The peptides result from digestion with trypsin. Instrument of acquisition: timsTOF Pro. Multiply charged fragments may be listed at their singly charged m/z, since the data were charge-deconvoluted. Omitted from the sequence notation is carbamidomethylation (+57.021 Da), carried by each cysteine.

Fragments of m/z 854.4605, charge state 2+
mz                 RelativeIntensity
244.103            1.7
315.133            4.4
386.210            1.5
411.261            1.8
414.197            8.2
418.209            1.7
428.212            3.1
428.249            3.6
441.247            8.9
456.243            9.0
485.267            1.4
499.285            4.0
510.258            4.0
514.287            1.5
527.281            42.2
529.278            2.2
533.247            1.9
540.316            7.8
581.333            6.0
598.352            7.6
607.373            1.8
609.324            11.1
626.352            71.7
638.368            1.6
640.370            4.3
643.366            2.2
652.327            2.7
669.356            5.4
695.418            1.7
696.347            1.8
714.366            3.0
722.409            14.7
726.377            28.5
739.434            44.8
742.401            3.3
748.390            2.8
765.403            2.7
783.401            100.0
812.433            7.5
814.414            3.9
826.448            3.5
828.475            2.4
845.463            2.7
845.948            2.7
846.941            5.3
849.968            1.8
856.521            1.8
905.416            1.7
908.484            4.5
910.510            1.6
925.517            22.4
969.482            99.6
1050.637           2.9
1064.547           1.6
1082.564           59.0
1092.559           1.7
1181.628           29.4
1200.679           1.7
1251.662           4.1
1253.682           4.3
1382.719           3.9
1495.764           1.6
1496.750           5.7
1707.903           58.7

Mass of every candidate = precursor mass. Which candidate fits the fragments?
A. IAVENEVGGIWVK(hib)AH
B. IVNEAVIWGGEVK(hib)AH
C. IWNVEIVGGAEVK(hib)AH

B (IVNEAVIWGGEVK(hib)AH). Matched b and y fragment ions: 4 for A, 15 for B and 3 for C.

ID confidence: high, 90%
Annotation: 315.133 = internal NEA, 414.197 = internal VNEA, 428.249 = a4, 441.247 = y3, 456.243 = b4, 499.285 = a5, 510.258 = b5-17, 514.287 = internal EVK(hib)A, 527.281 = b5, 540.316 = y4, 598.352 = a6, 609.324 = b6-17, 626.352 = b6, 652.327 = y5-17, 669.356 = y5, 722.409 = b7-17, 726.377 = y6, 739.434 = b7, 748.390 = y13(2+), 765.403 = y7-18, 783.401 = y7, 845.463 = prec-18(2+), 845.948 = prec-17(2+), 908.484 = b8-17, 925.517 = b8, 969.482 = y8, 1064.547 = y9-18, 1082.564 = y9, 1181.628 = y10, 1495.764 = y13, 1707.903 = prec